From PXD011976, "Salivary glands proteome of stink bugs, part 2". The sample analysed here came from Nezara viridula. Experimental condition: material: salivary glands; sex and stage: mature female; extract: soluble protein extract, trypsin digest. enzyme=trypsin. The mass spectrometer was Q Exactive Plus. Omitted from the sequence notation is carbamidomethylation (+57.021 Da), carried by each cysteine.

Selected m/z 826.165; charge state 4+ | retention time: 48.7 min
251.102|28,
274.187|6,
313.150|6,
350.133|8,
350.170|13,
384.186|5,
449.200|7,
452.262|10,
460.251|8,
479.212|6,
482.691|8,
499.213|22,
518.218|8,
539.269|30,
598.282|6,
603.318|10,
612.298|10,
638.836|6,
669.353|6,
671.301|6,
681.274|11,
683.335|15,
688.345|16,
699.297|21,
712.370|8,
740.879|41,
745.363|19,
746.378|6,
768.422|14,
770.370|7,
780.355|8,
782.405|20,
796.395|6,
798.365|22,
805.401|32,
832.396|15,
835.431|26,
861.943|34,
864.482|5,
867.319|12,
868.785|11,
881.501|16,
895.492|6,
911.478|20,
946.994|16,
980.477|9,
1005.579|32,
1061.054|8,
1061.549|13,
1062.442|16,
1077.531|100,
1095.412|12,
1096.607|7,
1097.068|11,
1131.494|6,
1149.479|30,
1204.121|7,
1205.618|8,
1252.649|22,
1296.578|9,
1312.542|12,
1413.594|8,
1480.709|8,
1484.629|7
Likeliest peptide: SYVEGYVPSQADLAVLEGFAKPPSDQTPHAK (prob. 0.99)
Intensity explained: 64%
Source protein: Elongation factor 1-beta (NEZAVI_LOCUS13767, A0A9P0HPP7)
Residues: 23-53
Observed mass: 3300.631 Da
Order not fixed by the main ion series: S1-Y2, G5-Y6, S9-A11, P23-S24, D25-T27, P28-K31
Assignments: 452.262 = y4, 796.395 = y7, 980.477 = y9, 1077.531 = y10, 539.269 = y10++, 1205.618 = y11, 603.318 = y11++, 638.836 = y12++, 712.370 = y13++, 740.879 = y14++, 805.401 = y15++, 861.943 = y16++, 911.478 = y17++, 946.994 = y18++, 1061.054 = y20++, 1204.121 = y23++, 1252.649 = y24++, 835.431 = y24+++, 251.102 = b2, 350.170 = b3, 479.212 = b4, 699.297 = b6, 798.365 = b7, 1296.578 = b12, 1480.709 = b14, 518.218 = b5-H2O, 780.355 = b7-H2O, 671.301 = a6, 770.370 = a7, 313.150 = PSQ internal, 350.133 = EGY internal, 384.186 = PSQA internal, 449.200 = YVEG internal, 499.213 = PSQAD internal, 612.298 = PSQADL internal, 1061.549 = y20++ isotope